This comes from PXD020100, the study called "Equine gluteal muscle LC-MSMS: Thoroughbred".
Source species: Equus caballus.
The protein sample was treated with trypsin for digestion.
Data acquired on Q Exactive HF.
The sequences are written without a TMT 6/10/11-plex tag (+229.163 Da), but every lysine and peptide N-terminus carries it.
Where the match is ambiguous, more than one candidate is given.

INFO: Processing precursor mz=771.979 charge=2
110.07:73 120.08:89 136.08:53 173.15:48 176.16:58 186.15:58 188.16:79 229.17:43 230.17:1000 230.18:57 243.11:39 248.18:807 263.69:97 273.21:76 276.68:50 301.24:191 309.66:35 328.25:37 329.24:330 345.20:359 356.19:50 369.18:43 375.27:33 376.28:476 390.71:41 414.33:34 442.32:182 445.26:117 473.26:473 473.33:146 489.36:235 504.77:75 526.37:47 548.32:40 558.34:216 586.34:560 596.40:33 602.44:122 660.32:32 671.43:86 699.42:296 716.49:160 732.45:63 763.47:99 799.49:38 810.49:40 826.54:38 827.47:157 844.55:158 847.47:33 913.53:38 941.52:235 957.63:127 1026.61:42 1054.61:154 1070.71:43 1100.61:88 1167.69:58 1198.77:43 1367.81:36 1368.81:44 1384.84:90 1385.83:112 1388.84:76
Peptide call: DQLIQNLLK [0.99]
Formula: C64[13C]8H125N15[15N]2O19 | Monoisotopic mass: 1541.9547 Da | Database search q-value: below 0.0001 | Protein match: L-lactate dehydrogenase (LDHA, A0A9L0S7B8) | Protein positions: 100-108 | Order taken from the database: none
Peak annotations:
- y1, 376.28
- y2, 489.36
- y3, 602.44
- y4, 716.49
- y5, 844.55
- y6, 957.63
- y7, 1070.71
- y8, 1198.77
- b1, 345.20
- b2, 473.26
- b3, 586.34
- b4, 699.42
- b5, 827.47
- b6, 941.52
- b7, 1054.61
- b8, 1167.69
- a2, 445.26
- a3, 558.34
- a4, 671.43
- a5, 799.49
- a6, 913.53
- a7, 1026.61
- parent-NH3++, 763.47
- QN internal, 243.11
- IQN internal, 356.19
- whole tag, 230.17